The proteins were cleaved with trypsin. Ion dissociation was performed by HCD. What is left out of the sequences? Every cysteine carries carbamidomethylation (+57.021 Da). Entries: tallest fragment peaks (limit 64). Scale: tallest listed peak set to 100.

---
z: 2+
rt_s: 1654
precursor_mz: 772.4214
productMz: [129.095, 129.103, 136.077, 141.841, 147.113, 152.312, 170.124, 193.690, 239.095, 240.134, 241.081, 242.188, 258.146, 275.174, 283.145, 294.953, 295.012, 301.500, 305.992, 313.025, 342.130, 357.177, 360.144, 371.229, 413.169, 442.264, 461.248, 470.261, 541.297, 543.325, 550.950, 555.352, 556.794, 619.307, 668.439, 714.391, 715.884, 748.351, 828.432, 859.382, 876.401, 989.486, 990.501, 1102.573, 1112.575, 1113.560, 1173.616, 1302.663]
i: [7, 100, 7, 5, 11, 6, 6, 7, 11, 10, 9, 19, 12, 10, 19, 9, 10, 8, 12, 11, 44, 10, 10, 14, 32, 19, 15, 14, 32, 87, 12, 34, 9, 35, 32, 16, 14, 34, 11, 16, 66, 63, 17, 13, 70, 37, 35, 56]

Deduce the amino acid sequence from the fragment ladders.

Given a precursor m/z of 772.4214 and a charge of 2+, the neutral mass equals 1542.828 Da.

y series, read from the C-terminus, beginning at water plus a proton (19.018):
y1 147.113: +128.095 = K
y2 275.174: +128.061 = Q
y? 619.307: +344.133 = a gap, left open
y? 748.351: +129.044 = a mass that would fit E
y? 876.401: +128.050 = Q
y? 989.486: +113.085 = L/I
y? 1102.573: +113.087 = L/I
y? 1173.616: +71.043 = A
y? 1302.663: +129.047 = E
Last y ion to MH+: 241.17 = possibly K + L/I (order not shown)

The b ladder begins at 1.007 (a proton) and is read from the N-terminus:
b2 242.188: +241.181 = possibly K + L/I (order not shown)
b3 371.229: +129.041 = E
b4 442.264: +71.035 = A
b5 555.352: +113.088 = L/I
b6 668.439: +113.087 = L/I

These steps get as far as {241.181}EALLQ{129.044}{344.133}QK, leaving the gaps open. Mass does not tell L from I, so L stands for either.

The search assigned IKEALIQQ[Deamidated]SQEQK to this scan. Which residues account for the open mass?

The gap of 241.181 is IK, calculated 241.179.
The gap of 129.044 is Q[Deamidated], calculated 129.043.
The gap of 344.133 is SQE, calculated 344.133.
The whole peptide comes to 1542.825 Da, against 1542.828 measured.

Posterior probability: 95%
Annotated peaks: 147.113 is y1, 275.174 is y2, 619.307 is y5, 748.351 is y6, 876.401 is y7, 989.486 is y8, 1102.573 is y9, 1173.616 is y10, 1302.663 is y11, 715.884 is y12^2, 242.188 is b2, 371.229 is b3, 442.264 is b4, 555.352 is b5, 668.439 is b6, 129.103 is y1-18, 258.146 is y2-17, 859.382 is y7-17